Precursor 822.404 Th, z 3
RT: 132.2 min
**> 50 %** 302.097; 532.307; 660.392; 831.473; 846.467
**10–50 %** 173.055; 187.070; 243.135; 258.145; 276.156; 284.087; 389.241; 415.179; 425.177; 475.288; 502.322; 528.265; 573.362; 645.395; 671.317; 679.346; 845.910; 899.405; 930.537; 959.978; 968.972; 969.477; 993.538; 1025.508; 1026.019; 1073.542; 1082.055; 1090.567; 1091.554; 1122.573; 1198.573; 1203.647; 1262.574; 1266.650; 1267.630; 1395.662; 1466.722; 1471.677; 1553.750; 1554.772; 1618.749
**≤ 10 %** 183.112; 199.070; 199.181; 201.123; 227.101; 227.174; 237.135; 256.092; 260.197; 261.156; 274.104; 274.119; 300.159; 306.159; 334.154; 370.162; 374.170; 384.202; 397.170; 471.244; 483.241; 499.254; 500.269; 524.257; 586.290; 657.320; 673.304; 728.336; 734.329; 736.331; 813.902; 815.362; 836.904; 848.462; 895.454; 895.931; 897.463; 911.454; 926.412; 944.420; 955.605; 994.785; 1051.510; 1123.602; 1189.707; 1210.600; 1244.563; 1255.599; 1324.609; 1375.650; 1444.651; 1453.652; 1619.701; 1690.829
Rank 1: AAEGGLSSPEFSELC(+57.02)VWLGSQIK (confident, 99%)
PTMs: carbamidomethylation on C15; Explained intensity: 23%; Neutral mass: 2464.190 Da; Order not fixed by the main ion series: A1-L6, P9-E10, F11-E13, S20-Q21, I22-K23
Labelled peaks: 260.197 -> y2; 475.288 -> y4; 532.307 -> y5; 645.395 -> y6; 831.473 -> y7; 930.537 -> y8; 1090.567 -> y9; 1203.647 -> y10; 499.254 -> b6; 586.290 -> b7; 673.304 -> b8; 899.405 -> b10; 1262.574 -> b13; 1375.650 -> b14; 258.145 -> y5-NH3 2+; 1073.542 -> y9-NH3; 1244.563 -> b13-H2O; 374.170 -> internal PEF

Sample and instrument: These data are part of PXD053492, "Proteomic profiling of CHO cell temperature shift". Species sampled: Cricetulus griseus. The sample: strain: CHO-K1 (monoclonal antibody producing); material: cells; medium: SFM-II; treatment: temperature shift to 31 °C. Enzymatic digestion was performed using trypsin. The spectra come from Orbitrap Eclipse, and fragmentation was by HCD.